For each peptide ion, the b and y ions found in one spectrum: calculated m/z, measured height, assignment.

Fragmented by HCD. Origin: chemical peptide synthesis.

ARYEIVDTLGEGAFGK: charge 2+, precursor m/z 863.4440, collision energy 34
147.113,29.3 "y_1"
204.134,100.0 "y_2"
228.146,9.2 "b_2"
351.203,74.8 "y_3"
422.240,14.7 "y_4"
474.743,15.9 "b_8^2+"
479.261,33.6 "y_5"
520.251,27.2 "b_4"
531.285,2.1 "b_9^2+"
559.796,8.4 "b_10^2+"
608.304,7.3 "y_6"
624.317,1.9 "b_11^2+"
633.336,19.5 "b_5"
652.828,2.0 "b_12^2+"
665.325,23.0 "y_7"
732.404,23.0 "b_6"
778.409,5.9 "y_8"
847.431,94.0 "b_7"
879.457,11.0 "y_9"
948.479,37.9 "b_8"
994.484,6.4 "y_10"
1061.563,23.9 "b_9"
1093.552,5.9 "y_11"
1118.584,18.6 "b_10"
1247.627,20.7 "b_11"
1304.648,25.4 "b_12"
1375.685,34.9 "b_13"
1522.754,11.5 "b_14"
1579.775,7.2 "b_15"

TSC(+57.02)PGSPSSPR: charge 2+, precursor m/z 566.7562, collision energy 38
189.087,3.5 "b_2"
272.148,2.9 "y_5^2+"
272.172,2.6 "y_2"
349.118,2.8 "b_3"
392.701,12.5 "y_8^2+"
446.236,2.2 "y_4"
472.716,3.8 "y_9^2+"
543.289,24.4 "y_5"
630.321,6.0 "y_6"
687.342,18.3 "y_7"
784.395,100.0 "y_8"
944.425,8.1 "y_9"

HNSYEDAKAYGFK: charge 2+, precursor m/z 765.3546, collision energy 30
147.113,13.8 "y_1"
252.109,100.0 "b_2"
294.181,12.6 "y_2"
339.141,10.0 "b_3"
351.203,26.8 "y_3"
502.204,6.5 "b_4"
514.266,17.4 "y_4"
585.303,20.4 "y_5"
631.247,7.9 "b_5"
692.302,7.5 "b_12^2+"
696.825,35.6 "y_12^2+"
713.398,12.3 "y_6"
746.274,10.1 "b_6"
784.435,25.9 "y_7"
817.311,13.0 "b_7"
899.462,14.5 "y_8"
945.406,7.1 "b_8"
1028.505,21.0 "y_9"
1191.568,20.8 "y_10"
1278.600,65.7 "y_11"
1383.596,7.5 "b_12"
1392.643,46.2 "y_12"

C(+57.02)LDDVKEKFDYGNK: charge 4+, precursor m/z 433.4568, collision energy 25
131.081,1.2 "y_2^2+"
147.113,8.9 "y_1"
261.156,2.5 "y_2"
274.122,12.8 "b_2"
318.177,4.5 "y_3"
372.172,1.2 "y_6^2+"
376.861,4.4 "y_9^3+"
389.149,5.9 "b_3"
409.884,100.0 "y_10^3+"
417.529,1.0 "b_10^3+"
436.219,1.6 "y_7^2+"
448.226,4.6 "y_11^3+"
481.241,11.3 "y_4"
486.568,43.0 "y_12^3+"
500.740,11.6 "y_8^2+"
504.176,27.8 "b_4"
524.263,22.2 "y_13^3+"
564.788,26.2 "y_9^2+"
596.267,5.4 "y_5"
614.322,4.1 "y_10^2+"
671.836,2.7 "y_11^2+"
729.349,6.5 "y_12^2+"
743.336,2.8 "y_6"
871.431,0.9 "y_7"
1000.473,1.1 "y_8"

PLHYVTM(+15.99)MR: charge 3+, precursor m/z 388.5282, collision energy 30
174.605,3.5 "b_3^2+"
175.119,32.7 "y_1"
227.101,2.9 "y_3^2+"
256.137,10.0 "b_4^2+"
277.625,6.6 "y_4^2+"
305.671,2.5 "b_5^2+"
306.159,27.7 "y_2"
348.203,100.0 "b_3"
356.195,2.7 "b_6^2+"
453.195,27.8 "y_3"
477.220,5.2 "y_7^2+"
511.266,43.9 "b_4"
533.762,2.7 "y_8^2+"
554.242,69.4 "y_4"
610.335,4.6 "b_5"
653.311,16.7 "y_5"
816.374,16.8 "y_6"

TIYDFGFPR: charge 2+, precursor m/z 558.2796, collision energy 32
175.119,1.4 "y_1"
215.139,25.7 "b_2"
272.172,7.3 "y_2"
312.169,0.9 "y_5^2+"
378.202,0.9 "b_3"
419.240,2.7 "y_3"
451.214,0.6 "y_7^2+"
476.262,14.9 "y_4"
493.229,1.1 "b_4"
623.330,47.7 "y_5"
738.357,26.5 "y_6"
901.420,100.0 "y_7"
1014.504,1.0 "y_8"